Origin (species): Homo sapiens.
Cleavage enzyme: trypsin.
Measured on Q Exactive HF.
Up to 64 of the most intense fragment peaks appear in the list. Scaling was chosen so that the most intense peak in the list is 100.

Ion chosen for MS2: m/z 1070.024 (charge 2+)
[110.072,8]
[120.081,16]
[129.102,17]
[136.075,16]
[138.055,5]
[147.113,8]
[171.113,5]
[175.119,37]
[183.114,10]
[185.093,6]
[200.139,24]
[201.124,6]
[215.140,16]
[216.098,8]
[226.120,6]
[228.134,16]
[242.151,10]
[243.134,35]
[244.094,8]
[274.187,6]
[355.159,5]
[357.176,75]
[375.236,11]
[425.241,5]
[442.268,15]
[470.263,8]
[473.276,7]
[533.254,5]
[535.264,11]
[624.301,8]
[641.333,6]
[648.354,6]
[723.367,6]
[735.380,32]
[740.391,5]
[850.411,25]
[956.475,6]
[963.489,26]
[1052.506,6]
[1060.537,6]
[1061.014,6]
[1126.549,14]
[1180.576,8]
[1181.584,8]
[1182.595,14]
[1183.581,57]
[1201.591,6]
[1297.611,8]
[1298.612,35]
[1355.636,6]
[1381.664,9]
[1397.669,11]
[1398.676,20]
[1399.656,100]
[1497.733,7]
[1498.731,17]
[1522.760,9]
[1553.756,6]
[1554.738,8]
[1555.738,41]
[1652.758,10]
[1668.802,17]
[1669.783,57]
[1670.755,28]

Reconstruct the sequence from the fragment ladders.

Precursor record: m/z 1070.024 | charge 2+ | neutral mass 2138.033 Da.

y-ion ladder, read starting at the C-terminus, from H2O plus a proton (19.018):
y1 175.119: +156.101 = R
y2 274.187: +99.068 = V
y3 375.236: +101.049 = T
y4 535.264: +160.028 = C(+57.02)
y5 648.354: +113.090 = L/I
y6 735.380: +87.026 = S
y7 850.411: +115.031 = perhaps D
y8 963.489: +113.078 = L/I
y9 1126.549: +163.060 = Y
y10 1183.581: +57.032 = G
y11 1298.612: +115.031 = D
y12 1399.656: +101.044 = T
y13 1498.731: +99.075 = V
y14 1555.738: +57.007 = G
y15 1669.783: +114.045 = N
End of the y ladder to MH+: 469.26 = residues left unassigned

b series, reading in from the N-terminus, initial value a proton (1.007):
b2 243.134: +242.127 = a gap that may be E + L/I, or K + N (this step gives no order)
b3 357.176: +114.042 = N
b4 470.263: +113.087 = L/I
b6 641.333: +171.070 = a gap that may be G + N (this step gives no order)
b7 740.391: +99.058 = V
b9 956.475: +216.084 = a gap that may be D + T, or E + S (this step gives no order)

Together the steps give {242.127}NLNGVTDGYL{115.031}SLC[Carbamidomethyl]TVR, with each open stretch written as its mass. Read L as L or I.

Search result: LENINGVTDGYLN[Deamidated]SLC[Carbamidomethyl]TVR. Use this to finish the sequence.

242.127 Da is LE, whose residues add up to 242.127.
115.031 Da is N[Deamidated], whose residues add up to 115.027.
Total: 2138.031 Da calculated, 2138.033 Da from the precursor.

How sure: high, 99%
Interpreted peaks: Imm-Y (136.075), y1+ (175.119), int. VT-H2O (183.114), int. NI-CO (200.139), int. VT (201.124), a2+ (215.140), int. EN-CO (216.098), int. NI (228.134), b2+ (243.134), int. EN (244.094), y2+ (274.187), b3+ (357.176), y3+ (375.236), a4+ (442.268), b4+ (470.263), y4+ (535.264), b6-NH3+ (624.301), b6+ (641.333), y5+ (648.354), b7-NH3+ (723.367), y6+ (735.380), b7+ (740.391), y7+ (850.411), b9+ (956.475), y8+ (963.489), precursor-H2O++ (1061.014), y9+ (1126.549), y10+ (1183.581), y11+ (1298.612), y12-H2O+ (1381.664), y12+ (1399.656), y13+ (1498.731), y14+ (1555.738), y15-NH3+ (1652.758), y15+ (1669.783)